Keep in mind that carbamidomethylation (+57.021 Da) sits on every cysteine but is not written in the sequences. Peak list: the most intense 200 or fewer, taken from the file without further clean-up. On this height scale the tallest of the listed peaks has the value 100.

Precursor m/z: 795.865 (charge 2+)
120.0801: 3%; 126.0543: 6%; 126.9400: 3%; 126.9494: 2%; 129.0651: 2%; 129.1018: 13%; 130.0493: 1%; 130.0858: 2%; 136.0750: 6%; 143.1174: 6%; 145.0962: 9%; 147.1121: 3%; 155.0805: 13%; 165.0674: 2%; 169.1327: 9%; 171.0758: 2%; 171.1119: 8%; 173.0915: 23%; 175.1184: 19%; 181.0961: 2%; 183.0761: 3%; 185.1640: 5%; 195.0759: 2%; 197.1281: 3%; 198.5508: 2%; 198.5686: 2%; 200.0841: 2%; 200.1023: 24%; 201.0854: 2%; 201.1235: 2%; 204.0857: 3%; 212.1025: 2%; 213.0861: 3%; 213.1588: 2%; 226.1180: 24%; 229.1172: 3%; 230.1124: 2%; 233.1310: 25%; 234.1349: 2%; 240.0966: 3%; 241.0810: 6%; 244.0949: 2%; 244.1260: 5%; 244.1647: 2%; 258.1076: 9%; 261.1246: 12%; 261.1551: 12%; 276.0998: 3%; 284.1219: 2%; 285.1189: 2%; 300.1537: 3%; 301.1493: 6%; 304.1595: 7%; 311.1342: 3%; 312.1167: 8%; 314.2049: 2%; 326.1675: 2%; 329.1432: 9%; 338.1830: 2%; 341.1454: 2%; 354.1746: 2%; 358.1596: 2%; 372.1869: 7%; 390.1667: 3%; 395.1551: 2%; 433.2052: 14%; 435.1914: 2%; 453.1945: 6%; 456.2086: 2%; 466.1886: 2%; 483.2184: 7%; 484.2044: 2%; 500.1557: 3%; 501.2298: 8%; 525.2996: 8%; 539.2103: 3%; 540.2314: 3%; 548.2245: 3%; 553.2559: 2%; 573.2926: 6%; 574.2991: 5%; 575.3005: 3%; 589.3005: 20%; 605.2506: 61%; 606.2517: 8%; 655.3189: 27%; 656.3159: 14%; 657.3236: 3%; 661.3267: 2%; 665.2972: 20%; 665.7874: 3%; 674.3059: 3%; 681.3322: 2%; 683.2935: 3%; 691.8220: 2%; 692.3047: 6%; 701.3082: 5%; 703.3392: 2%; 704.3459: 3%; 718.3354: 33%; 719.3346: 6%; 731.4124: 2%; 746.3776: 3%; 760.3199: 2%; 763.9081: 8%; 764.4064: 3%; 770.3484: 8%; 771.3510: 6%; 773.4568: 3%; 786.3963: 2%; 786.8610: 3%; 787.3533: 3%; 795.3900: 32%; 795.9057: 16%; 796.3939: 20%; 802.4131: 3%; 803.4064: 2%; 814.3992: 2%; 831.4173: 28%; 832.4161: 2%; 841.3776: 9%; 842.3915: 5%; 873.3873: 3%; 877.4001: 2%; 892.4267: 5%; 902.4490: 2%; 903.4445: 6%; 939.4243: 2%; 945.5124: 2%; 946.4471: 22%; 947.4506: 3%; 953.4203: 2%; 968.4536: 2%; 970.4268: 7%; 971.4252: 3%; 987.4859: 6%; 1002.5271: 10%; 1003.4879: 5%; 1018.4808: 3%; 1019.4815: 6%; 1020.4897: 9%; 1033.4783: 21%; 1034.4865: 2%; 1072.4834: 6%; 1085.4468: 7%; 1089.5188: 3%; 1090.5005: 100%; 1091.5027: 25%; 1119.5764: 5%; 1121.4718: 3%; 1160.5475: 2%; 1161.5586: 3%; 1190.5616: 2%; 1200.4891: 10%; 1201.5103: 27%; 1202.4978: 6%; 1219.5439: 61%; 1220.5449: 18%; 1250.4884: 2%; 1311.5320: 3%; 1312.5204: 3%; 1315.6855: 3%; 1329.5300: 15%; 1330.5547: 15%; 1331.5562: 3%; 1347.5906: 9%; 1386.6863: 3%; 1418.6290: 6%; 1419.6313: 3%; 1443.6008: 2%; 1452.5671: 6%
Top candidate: ATAQEGSDLLGDEER
Estimated probability: 0.99
Calculated monoisotopic mass: 1589.7169 Da; Explained intensity: 56%; Backbone bonds with an ion: 13 of 14; Organism: Stylophora pistillata; Precursor neutral mass: 1589.715 Da; Specificity: one end was not made by the enzyme
Fragment ions: 1090.5005 y10, 1219.5439 y11, 605.2506 y5, 718.3354 y6, 831.4173 y7, 1201.5103 y11-H2O, 1091.5027 y10 iso1, 200.1023 int AQ, 226.1180 b3-H2O, 173.0915 b2, 946.4471 y8, 1033.4783 y9, 665.2972 y12-H2O²⁺, 175.1184 y1, 1220.5449 y11 iso1, 1330.5547 y12-NH3, 433.2052 y3, 155.0805 b2-H2O, 1347.5906 y12, 329.1432 int AQE, 258.1076 int QE, 145.0962 a2, 501.2298 b5, 606.2517 y5 iso1, 171.1119 int LG, 483.2184 b5-H2O, 372.1869 b4, 304.1595 y2, 143.1174 int LG-CO, 1418.6290 y13, 1202.4978 y11-NH3, 1072.4834 y10-H2O, 301.1493 int TAQ, 719.3346 y6 iso1, 701.3082 y6-NH3, 244.1260 b3, 1419.6313 y13 iso1, 1331.5562 y12-NH3 iso1, 311.1342 int AQE-H2O, 229.1172 int DL, 786.8610 precursor-H2O²⁺, 665.7874 y12-NH3²⁺, 873.3873 b9, 947.4506 y8 iso1, 674.3059 y12²⁺, 240.0966 int QE-H2O, 540.2314 b6-H2O, 548.2245 y4, 760.3199 b8, 484.2044 b5-NH3, 201.1235 int DL-CO, 832.4161 y7 iso1, 1034.4865 y9 iso1, 968.4536 b10-H2O, 814.3992 y7-NH3, 354.1746 b4-H2O, 230.1124 int QE-CO

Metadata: The digestion used trypsin. Fragmentation type: HCD.